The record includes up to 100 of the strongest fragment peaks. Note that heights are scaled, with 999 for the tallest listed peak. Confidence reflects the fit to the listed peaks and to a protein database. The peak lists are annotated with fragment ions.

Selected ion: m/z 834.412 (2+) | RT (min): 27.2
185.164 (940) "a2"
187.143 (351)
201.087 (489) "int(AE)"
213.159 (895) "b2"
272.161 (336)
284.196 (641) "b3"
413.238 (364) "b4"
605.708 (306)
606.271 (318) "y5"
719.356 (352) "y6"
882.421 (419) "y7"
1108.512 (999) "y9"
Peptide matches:
1) VLAEFPEYLSDEQK (prob. 0.99)
PTMs: none
Elemental formula: C76H114N16O26
Calculated mass: 1666.8090 Da
Bond coverage: 7 of 13

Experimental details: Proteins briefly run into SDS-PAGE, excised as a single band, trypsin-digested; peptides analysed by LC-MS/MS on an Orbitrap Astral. Conditions of this sample: material: biological traces on historical clothing; extract: SDS-PAGE single band, trypsin digest. Enzymatic digestion was performed using trypsin. Data acquired on Orbitrap Astral.